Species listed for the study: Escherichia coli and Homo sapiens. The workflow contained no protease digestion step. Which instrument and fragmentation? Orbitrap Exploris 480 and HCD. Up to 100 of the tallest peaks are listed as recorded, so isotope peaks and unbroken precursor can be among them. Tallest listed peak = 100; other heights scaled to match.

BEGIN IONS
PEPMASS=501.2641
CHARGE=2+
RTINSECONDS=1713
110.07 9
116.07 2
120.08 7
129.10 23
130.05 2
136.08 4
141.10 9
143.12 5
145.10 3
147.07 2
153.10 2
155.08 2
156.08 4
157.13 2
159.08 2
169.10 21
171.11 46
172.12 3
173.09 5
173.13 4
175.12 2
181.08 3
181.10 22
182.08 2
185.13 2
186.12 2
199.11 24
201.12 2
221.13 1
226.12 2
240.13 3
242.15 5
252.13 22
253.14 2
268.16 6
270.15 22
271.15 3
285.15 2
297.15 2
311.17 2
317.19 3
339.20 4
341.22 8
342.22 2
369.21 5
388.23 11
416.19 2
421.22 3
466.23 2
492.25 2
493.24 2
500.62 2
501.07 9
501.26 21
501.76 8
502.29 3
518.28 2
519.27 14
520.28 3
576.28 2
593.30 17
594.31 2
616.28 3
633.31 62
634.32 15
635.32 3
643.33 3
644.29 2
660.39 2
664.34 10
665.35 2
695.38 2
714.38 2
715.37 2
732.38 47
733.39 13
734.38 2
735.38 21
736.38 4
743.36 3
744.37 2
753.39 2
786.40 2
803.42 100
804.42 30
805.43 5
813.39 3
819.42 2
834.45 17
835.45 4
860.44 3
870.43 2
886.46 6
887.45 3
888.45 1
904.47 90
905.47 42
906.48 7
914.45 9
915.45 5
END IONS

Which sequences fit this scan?
PTAVNMARAA (99%)

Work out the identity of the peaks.
145.10 = int TA-CO; 155.08 = int TA-H2O; 171.11 = a2; 172.12 = a2 iso1; 173.09 = int TA; 181.10 = b2-H2O; 199.11 = b2; 242.15 = a3; 252.13 = b3-H2O; 253.14 = b3-H2O iso1; 270.15 = b3; 271.15 = b3 iso1; 285.15 = int AVN; 317.19 = y3; 341.22 = a4; 342.22 = a4 iso1; 369.21 = b4; 388.23 = y4; 416.19 = int AVNM; 421.22 = b8++; 466.23 = b5-NH3; 519.27 = y5; 520.28 = y5 iso1; 633.31 = y6; 634.32 = y6 iso1; 635.32 = y6 iso2; 732.38 = y7; 733.39 = y7 iso1; 786.40 = y8-NH3; 803.42 = y8; 804.42 = y8 iso1; 805.43 = y8 iso2; 886.46 = y9-H2O; 887.45 = y9-H2O iso1; 888.45 = y9-H2O iso2; 904.47 = y9; 905.47 = y9 iso1; 906.48 = y9 iso2

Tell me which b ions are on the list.
b2, b3, b4 and b8.

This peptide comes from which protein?
Methylthioribose-1-phosphate isomerase (MRI1, Q9BV20, Homo sapiens), residues 91 to 100.

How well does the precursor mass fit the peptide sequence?
Calculation gives m/z 501.2635, hence an error of +1.2 ppm.